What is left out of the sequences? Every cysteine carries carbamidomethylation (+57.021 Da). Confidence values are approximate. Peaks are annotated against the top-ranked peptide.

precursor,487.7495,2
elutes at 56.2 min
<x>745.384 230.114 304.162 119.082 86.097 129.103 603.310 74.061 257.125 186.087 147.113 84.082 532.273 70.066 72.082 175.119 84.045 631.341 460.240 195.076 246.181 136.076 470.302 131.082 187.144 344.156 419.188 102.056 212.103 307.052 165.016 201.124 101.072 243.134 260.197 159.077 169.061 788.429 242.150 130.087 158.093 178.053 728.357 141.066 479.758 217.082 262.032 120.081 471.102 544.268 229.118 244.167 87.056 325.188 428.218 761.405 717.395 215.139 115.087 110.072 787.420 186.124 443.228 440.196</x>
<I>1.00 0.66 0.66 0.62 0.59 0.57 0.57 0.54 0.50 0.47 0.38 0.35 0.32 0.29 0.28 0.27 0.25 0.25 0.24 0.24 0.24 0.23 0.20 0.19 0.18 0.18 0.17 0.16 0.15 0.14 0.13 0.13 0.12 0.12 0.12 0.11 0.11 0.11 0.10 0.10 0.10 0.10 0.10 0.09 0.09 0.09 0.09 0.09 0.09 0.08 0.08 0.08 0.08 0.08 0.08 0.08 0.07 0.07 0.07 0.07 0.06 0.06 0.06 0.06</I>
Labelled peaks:
  175.119 y1
  304.162 y2
  419.188 y3
  532.273 y4
  631.341 y5
  745.384 y6
  230.114 b2
  344.156 b3
  443.228 b4
  158.093 y1-NH3
  728.357 y6-NH3
  428.218 y7-H2O^2+
  212.103 b2-H2O
  74.061 a1
  72.082 immonium V
  84.045 immonium E-H2O
  86.097 immonium L/I
  87.056 immonium N
  101.072 immonium Q
  102.056 immonium E
Candidate: TQNVIDER (secure, 99%)
Mods: none | Calculated monoisotopic mass: 973.4829 Da | Error: +1.6 ppm | Bond coverage: 6 of 7 | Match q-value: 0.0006 | Source protein: U3 small nucleolar RNA-associated protein 7 (UTP7, P40055) | Position in protein: 505-512 | Measured neutral mass: 973.484 Da | Residues the ladder does not order: T1-Q2

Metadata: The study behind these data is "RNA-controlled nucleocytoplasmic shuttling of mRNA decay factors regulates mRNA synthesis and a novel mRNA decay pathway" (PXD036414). This sample is of Saccharomyces cerevisiae origin. Conditions of this sample: treatment: anti-FLAG pull-down (bait Xrn1-FLAG); extract: SDS-PAGE in-gel tryptic digest. Digestion was done with trypsin. Instrument and fragmentation method: Q Exactive, HCD.